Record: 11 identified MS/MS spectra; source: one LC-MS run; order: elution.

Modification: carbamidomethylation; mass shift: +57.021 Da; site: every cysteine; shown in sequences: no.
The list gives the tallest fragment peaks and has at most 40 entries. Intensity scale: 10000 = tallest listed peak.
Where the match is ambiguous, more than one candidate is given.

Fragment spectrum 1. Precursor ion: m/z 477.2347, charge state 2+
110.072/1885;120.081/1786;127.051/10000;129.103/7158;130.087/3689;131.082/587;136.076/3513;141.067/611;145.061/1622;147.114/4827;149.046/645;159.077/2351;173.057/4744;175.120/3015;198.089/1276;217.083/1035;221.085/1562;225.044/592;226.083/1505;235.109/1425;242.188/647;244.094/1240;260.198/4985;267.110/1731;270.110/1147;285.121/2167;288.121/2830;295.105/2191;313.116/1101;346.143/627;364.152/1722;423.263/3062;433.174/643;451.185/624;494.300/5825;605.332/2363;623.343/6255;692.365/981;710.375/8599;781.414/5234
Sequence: GDASEAYLK
Estimated probability: 99%
Identified fragments:
110.072/1885 unassigned;120.081/1786 unassigned;127.051/10000 unassigned;129.103/7158 y(1)-H2O;130.087/3689 y(1)-NH3;131.082/587 AS-CO internal;136.076/3513 imm(Y);141.067/611 AS-H2O internal;145.061/1622 a(2);147.114/4827 y(1);149.046/645 unassigned;159.077/2351 AS internal;173.057/4744 b(2);175.120/3015 unassigned;198.089/1276 unassigned;217.083/1035 SE internal;221.085/1562 unassigned;225.044/592 unassigned;226.083/1505 b(3)-H2O;235.109/1425 AY internal;242.188/647 y(2)-H2O;244.094/1240 b(3);260.198/4985 y(2);267.110/1731 unassigned;270.110/1147 ASE-H2O internal;285.121/2167 unassigned;288.121/2830 ASE internal;295.105/2191 unassigned;313.116/1101 b(4)-H2O;346.143/627 EAY-H2O internal;364.152/1722 EAY internal;423.263/3062 y(3);433.174/643 unassigned;451.185/624 SEAY internal;494.300/5825 y(4);605.332/2363 y(5)-H2O;623.343/6255 y(5);692.365/981 y(6)-H2O;710.375/8599 y(6);781.414/5234 y(7)

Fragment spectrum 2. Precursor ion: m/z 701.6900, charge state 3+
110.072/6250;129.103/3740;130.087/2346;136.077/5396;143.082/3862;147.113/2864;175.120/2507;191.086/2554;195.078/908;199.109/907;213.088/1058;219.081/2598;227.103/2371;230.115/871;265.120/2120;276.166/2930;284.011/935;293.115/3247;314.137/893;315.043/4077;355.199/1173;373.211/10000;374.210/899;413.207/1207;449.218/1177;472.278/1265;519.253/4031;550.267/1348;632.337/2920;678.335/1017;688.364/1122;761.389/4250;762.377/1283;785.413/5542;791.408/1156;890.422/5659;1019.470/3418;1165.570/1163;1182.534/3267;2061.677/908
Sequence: ETVHTQLLGSDHPSEVPEK
Estimated probability: 90%
Identified fragments:
110.072/6250 imm(H);129.103/3740 y(1)-H2O;130.087/2346 y(1)-NH3;136.077/5396 unassigned;143.082/3862 unassigned;147.113/2864 y(1);175.120/2507 unassigned;191.086/2554 unassigned;195.078/908 unassigned;199.109/907 PE-CO internal;213.088/1058 b(2)-H2O;219.081/2598 unassigned;227.103/2371 PE internal;230.115/871 TQ internal;265.120/2120 unassigned;276.166/2930 unassigned;284.011/935 unassigned;293.115/3247 unassigned;314.137/893 PSE internal;315.043/4077 unassigned;355.199/1173 y(3)-H2O;373.211/10000 y(3);374.210/899 unassigned;413.207/1207 PSEV internal;449.218/1177 b(4)-H2O;472.278/1265 y(4);519.253/4031 y(9)++;550.267/1348 b(5)-H2O;632.337/2920 unassigned;678.335/1017 b(6)-H2O;688.364/1122 y(6);761.389/4250 unassigned;762.377/1283 unassigned;785.413/5542 y(7);791.408/1156 b(7)-H2O;890.422/5659 unassigned;1019.470/3418 y(9)-H2O;1165.570/1163 unassigned;1182.534/3267 unassigned;2061.677/908 unassigned

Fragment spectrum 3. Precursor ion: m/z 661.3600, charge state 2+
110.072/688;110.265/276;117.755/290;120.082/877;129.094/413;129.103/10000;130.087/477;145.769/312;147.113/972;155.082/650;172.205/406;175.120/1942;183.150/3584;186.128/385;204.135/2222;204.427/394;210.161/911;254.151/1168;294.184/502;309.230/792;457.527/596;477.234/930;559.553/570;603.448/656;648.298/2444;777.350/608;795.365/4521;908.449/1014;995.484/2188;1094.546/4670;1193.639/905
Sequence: KVVSIFGNTGDGK
Estimated probability: 99%
Identified fragments:
110.072/688 unassigned;110.265/276 unassigned;117.755/290 unassigned;120.082/877 imm(F);129.094/413 unassigned;129.103/10000 y(1)-H2O;130.087/477 y(1)-NH3;145.769/312 unassigned;147.113/972 y(1);155.082/650 unassigned;172.205/406 unassigned;175.120/1942 unassigned;183.150/3584 unassigned;186.128/385 unassigned;204.135/2222 y(2);204.427/394 unassigned;210.161/911 b(2)-H2O;254.151/1168 unassigned;294.184/502 unassigned;309.230/792 b(3)-H2O;457.527/596 unassigned;477.234/930 y(5);559.553/570 unassigned;603.448/656 unassigned;648.298/2444 y(7);777.350/608 y(8)-H2O;795.365/4521 y(8);908.449/1014 y(9);995.484/2188 y(10);1094.546/4670 y(11);1193.639/905 y(12)

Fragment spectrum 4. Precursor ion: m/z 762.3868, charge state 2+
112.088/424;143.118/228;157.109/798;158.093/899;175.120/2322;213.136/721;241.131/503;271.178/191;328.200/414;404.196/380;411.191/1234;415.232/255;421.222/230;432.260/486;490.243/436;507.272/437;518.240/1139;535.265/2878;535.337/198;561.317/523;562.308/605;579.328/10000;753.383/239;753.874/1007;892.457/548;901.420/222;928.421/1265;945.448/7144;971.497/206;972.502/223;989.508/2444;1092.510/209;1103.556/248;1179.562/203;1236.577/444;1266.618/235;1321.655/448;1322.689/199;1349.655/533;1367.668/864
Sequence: RTYNPPTDFSGLR
Estimated probability: 99%
Identified fragments:
112.088/424 imm(R-NH3);143.118/228 unassigned;157.109/798 y(1)-H2O;158.093/899 y(1)-NH3;175.120/2322 y(1);213.136/721 unassigned;241.131/503 b(2)-NH3;271.178/191 y(2)-NH3;328.200/414 y(3)-NH3;404.196/380 b(3)-NH3;411.191/1234 PPTD internal;415.232/255 y(4)-NH3;421.222/230 b(3);432.260/486 y(4);490.243/436 unassigned;507.272/437 a(4);518.240/1139 b(4)-NH3;535.265/2878 b(4);535.337/198 unassigned;561.317/523 y(5)-H2O;562.308/605 unassigned;579.328/10000 y(5);753.383/239 prec-H2O++;753.874/1007 prec-NH3++;892.457/548 y(8);901.420/222 unassigned;928.421/1265 b(8)-NH3;945.448/7144 b(8);971.497/206 y(9)-H2O;972.502/223 y(9)-H2O isotope;989.508/2444 y(9);1092.510/209 b(9);1103.556/248 y(10);1179.562/203 unassigned;1236.577/444 b(11);1266.618/235 y(11);1321.655/448 a(12);1322.689/199 unassigned;1349.655/533 b(12);1367.668/864 y(12)

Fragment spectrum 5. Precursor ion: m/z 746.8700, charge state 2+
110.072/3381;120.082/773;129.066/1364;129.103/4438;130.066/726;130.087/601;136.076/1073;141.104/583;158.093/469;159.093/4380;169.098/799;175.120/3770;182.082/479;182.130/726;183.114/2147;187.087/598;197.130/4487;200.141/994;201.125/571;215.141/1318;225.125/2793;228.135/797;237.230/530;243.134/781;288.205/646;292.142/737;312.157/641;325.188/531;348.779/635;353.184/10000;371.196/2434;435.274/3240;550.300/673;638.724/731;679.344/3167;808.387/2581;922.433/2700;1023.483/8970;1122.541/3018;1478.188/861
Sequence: EIQVTNEEDFIR
Estimated probability: 99%
Identified fragments:
110.072/3381 unassigned;120.082/773 imm(F);129.066/1364 unassigned;129.103/4438 unassigned;130.066/726 unassigned;130.087/601 unassigned;136.076/1073 unassigned;141.104/583 unassigned;158.093/469 y(1)-NH3;159.093/4380 unassigned;169.098/799 unassigned;175.120/3770 y(1);182.082/479 unassigned;182.130/726 unassigned;183.114/2147 VT-H2O internal;187.087/598 unassigned;197.130/4487 unassigned;200.141/994 QV-CO internal;201.125/571 VT internal;215.141/1318 a(2);225.125/2793 b(2)-H2O;228.135/797 QV internal;237.230/530 unassigned;243.134/781 b(2);288.205/646 y(2);292.142/737 unassigned;312.157/641 unassigned;325.188/531 unassigned;348.779/635 unassigned;353.184/10000 b(3)-H2O;371.196/2434 b(3);435.274/3240 y(3);550.300/673 y(4);638.724/731 unassigned;679.344/3167 y(5);808.387/2581 y(6);922.433/2700 y(7);1023.483/8970 y(8);1122.541/3018 y(9);1478.188/861 unassigned

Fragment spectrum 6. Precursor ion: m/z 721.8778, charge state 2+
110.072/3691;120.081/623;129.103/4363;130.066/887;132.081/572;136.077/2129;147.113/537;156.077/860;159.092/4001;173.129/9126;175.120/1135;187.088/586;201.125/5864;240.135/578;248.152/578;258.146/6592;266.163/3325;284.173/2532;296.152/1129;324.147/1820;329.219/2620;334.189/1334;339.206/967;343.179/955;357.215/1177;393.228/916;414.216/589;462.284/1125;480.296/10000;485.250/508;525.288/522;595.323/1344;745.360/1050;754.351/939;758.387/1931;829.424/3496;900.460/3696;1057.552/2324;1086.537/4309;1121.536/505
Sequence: TVGVWAAYDPVHK
Estimated probability: 99%
Identified fragments:
110.072/3691 imm(H);120.081/623 unassigned;129.103/4363 y(1)-H2O;130.066/887 unassigned;132.081/572 unassigned;136.077/2129 imm(Y);147.113/537 y(1);156.077/860 unassigned;159.092/4001 imm(W);173.129/9126 a(2);175.120/1135 unassigned;187.088/586 unassigned;201.125/5864 b(2);240.135/578 b(3)-H2O;248.152/578 unassigned;258.146/6592 b(3);266.163/3325 y(2)-H2O;284.173/2532 y(2);296.152/1129 unassigned;324.147/1820 unassigned;329.219/2620 a(4);334.189/1334 PVH internal;339.206/967 b(4)-H2O;343.179/955 GVW internal;357.215/1177 b(4);393.228/916 unassigned;414.216/589 GVWA internal;462.284/1125 y(4)-H2O;480.296/10000 y(4);485.250/508 unassigned;525.288/522 b(5)-H2O;595.323/1344 y(5);745.360/1050 unassigned;754.351/939 unassigned;758.387/1931 y(6);829.424/3496 y(7);900.460/3696 y(8);1057.552/2324 unassigned;1086.537/4309 y(9);1121.536/505 unassigned

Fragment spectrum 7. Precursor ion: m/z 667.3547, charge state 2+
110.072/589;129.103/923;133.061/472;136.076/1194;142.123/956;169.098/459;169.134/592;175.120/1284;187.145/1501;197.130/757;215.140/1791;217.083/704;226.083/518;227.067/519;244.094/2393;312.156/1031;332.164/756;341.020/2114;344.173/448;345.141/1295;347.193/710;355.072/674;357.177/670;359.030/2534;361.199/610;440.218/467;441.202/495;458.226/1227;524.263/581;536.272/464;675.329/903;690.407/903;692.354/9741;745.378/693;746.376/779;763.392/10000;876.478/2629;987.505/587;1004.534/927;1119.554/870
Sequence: LTDQIAPAYWR
Estimated probability: 99%
Identified fragments:
110.072/589 unassigned;129.103/923 unassigned;133.061/472 unassigned;136.076/1194 imm(Y);142.123/956 unassigned;169.098/459 AP internal;169.134/592 unassigned;175.120/1284 y(1);187.145/1501 a(2);197.130/757 b(2)-H2O;215.140/1791 b(2);217.083/704 TD internal;226.083/518 unassigned;227.067/519 unassigned;244.094/2393 DQ internal;312.156/1031 b(3)-H2O;332.164/756 PAY internal;341.020/2114 unassigned;344.173/448 y(2)-NH3;345.141/1295 TDQ internal;347.193/710 unassigned;355.072/674 unassigned;357.177/670 DQI internal;359.030/2534 unassigned;361.199/610 y(2);440.218/467 b(4)-H2O;441.202/495 b(4)-NH3;458.226/1227 b(4);524.263/581 y(3);536.272/464 unassigned;675.329/903 y(5)-NH3;690.407/903 unassigned;692.354/9741 y(5);745.378/693 unassigned;746.376/779 unassigned;763.392/10000 y(6);876.478/2629 y(7);987.505/587 y(8)-NH3;1004.534/927 y(8);1119.554/870 y(9)

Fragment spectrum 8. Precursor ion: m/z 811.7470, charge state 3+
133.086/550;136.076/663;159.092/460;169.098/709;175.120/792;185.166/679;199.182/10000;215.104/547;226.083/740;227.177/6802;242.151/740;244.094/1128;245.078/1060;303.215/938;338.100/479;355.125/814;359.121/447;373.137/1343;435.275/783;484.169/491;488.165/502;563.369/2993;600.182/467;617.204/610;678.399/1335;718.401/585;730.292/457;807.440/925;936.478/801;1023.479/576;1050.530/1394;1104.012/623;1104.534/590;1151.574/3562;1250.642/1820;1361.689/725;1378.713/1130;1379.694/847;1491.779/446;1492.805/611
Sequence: LLVDENEEIQVTNEEDFIRK
Estimated probability: 99%
Identified fragments:
133.086/550 unassigned;136.076/663 unassigned;159.092/460 unassigned;169.098/709 unassigned;175.120/792 unassigned;185.166/679 unassigned;199.182/10000 a(2);215.104/547 VD internal;226.083/740 EN-H2O internal;227.177/6802 b(2);242.151/740 IQ internal;244.094/1128 EN internal;245.078/1060 DE internal;303.215/938 y(2);338.100/479 unassigned;355.125/814 ENE-H2O internal;359.121/447 DEN internal;373.137/1343 ENE internal;435.275/783 unassigned;484.169/491 unassigned;488.165/502 DENE internal;563.369/2993 y(4);600.182/467 unassigned;617.204/610 unassigned;678.399/1335 y(5);718.401/585 unassigned;730.292/457 unassigned;807.440/925 y(6);936.478/801 y(7);1023.479/576 unassigned;1050.530/1394 y(8);1104.012/623 unassigned;1104.534/590 unassigned;1151.574/3562 y(9);1250.642/1820 y(10);1361.689/725 y(11)-NH3;1378.713/1130 y(11);1379.694/847 unassigned;1491.779/446 y(12);1492.805/611 unassigned

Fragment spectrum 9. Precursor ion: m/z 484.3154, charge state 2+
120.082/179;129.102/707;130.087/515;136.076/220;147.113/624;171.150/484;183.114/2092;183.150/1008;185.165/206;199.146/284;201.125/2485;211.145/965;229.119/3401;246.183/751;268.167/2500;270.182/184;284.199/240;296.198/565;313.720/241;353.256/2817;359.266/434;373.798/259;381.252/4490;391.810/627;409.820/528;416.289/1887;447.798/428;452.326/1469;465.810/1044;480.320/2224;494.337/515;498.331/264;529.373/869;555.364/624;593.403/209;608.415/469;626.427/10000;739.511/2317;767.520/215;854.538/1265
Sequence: IDIPLGLVK
Estimated probability: 99%
Identified fragments:
120.082/179 unassigned;129.102/707 y(1)-H2O;130.087/515 y(1)-NH3;136.076/220 unassigned;147.113/624 y(1);171.150/484 unassigned;183.114/2092 unassigned;183.150/1008 IP-CO internal;185.165/206 unassigned;199.146/284 unassigned;201.125/2485 a(2);211.145/965 IP internal;229.119/3401 b(2);246.183/751 y(2);268.167/2500 PLG internal;270.182/184 GLV internal;284.199/240 LGL internal;296.198/565 unassigned;313.720/241 y(6)++;353.256/2817 unassigned;359.266/434 y(3);373.798/259 unassigned;381.252/4490 IPLG internal;391.810/627 unassigned;409.820/528 unassigned;416.289/1887 y(4);447.798/428 unassigned;452.326/1469 unassigned;465.810/1044 unassigned;480.320/2224 PLGLV internal;494.337/515 unassigned;498.331/264 unassigned;529.373/869 y(5);555.364/624 unassigned;593.403/209 unassigned;608.415/469 unassigned;626.427/10000 y(6);739.511/2317 y(7);767.520/215 unassigned;854.538/1265 y(8)

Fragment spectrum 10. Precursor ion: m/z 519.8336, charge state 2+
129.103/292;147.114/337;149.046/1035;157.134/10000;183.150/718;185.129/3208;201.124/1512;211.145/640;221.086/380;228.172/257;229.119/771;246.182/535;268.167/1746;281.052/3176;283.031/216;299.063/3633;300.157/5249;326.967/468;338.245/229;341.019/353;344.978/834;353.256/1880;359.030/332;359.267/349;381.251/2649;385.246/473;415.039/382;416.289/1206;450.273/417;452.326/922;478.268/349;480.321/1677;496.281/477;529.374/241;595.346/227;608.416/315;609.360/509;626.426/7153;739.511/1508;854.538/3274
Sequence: AIDIPLGLVK
Estimated probability: 99%
Identified fragments:
129.103/292 y(1)-H2O;147.114/337 y(1);149.046/1035 unassigned;157.134/10000 a(2);183.150/718 IP-CO internal;185.129/3208 b(2);201.124/1512 ID-CO internal;211.145/640 IP internal;221.086/380 unassigned;228.172/257 y(2)-H2O;229.119/771 ID internal;246.182/535 y(2);268.167/1746 PLG internal;281.052/3176 unassigned;283.031/216 unassigned;299.063/3633 unassigned;300.157/5249 b(3);326.967/468 unassigned;338.245/229 unassigned;341.019/353 unassigned;344.978/834 unassigned;353.256/1880 unassigned;359.030/332 unassigned;359.267/349 y(3);381.251/2649 IPLG internal;385.246/473 unassigned;415.039/382 unassigned;416.289/1206 y(4);450.273/417 unassigned;452.326/922 unassigned;478.268/349 unassigned;480.321/1677 PLGLV internal;496.281/477 unassigned;529.374/241 y(5);595.346/227 unassigned;608.416/315 unassigned;609.360/509 unassigned;626.426/7153 y(6);739.511/1508 y(7);854.538/3274 y(8)

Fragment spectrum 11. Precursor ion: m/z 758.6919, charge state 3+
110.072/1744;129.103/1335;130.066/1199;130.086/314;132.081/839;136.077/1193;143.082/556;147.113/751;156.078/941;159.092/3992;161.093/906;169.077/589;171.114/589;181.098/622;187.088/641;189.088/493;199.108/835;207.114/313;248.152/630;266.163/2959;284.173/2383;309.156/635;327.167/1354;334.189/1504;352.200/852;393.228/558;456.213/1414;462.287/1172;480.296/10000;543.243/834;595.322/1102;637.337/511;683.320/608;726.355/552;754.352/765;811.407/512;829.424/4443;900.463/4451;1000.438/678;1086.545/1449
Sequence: (ac)-SPTQESCTVGVWAAYDPVHK
Estimated probability: 90%
Identified fragments:
110.072/1744 imm(H);129.103/1335 y(1)-H2O;130.066/1199 unassigned;130.086/314 y(1)-NH3;132.081/839 unassigned;136.077/1193 imm(Y);143.082/556 AA internal;147.113/751 y(1);156.078/941 unassigned;159.092/3992 imm(W);161.093/906 unassigned;169.077/589 unassigned;171.114/589 unassigned;181.098/622 unassigned;187.088/641 unassigned;189.088/493 unassigned;199.108/835 a(2);207.114/313 unassigned;248.152/630 unassigned;266.163/2959 y(2)-H2O;284.173/2383 y(2);309.156/635 PTQ-H2O internal;327.167/1354 PTQ internal;334.189/1504 PVH internal;352.200/852 unassigned;393.228/558 unassigned;456.213/1414 b(4);462.287/1172 y(4)-H2O;480.296/10000 y(4);543.243/834 PTQES internal;595.322/1102 y(5);637.337/511 unassigned;683.320/608 unassigned;726.355/552 unassigned;754.352/765 unassigned;811.407/512 y(7)-H2O;829.424/4443 y(7);900.463/4451 y(8);1000.438/678 unassigned;1086.545/1449 y(9)

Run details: The biological source of the sample is Homo sapiens. MS2 fragmentation method: HCD.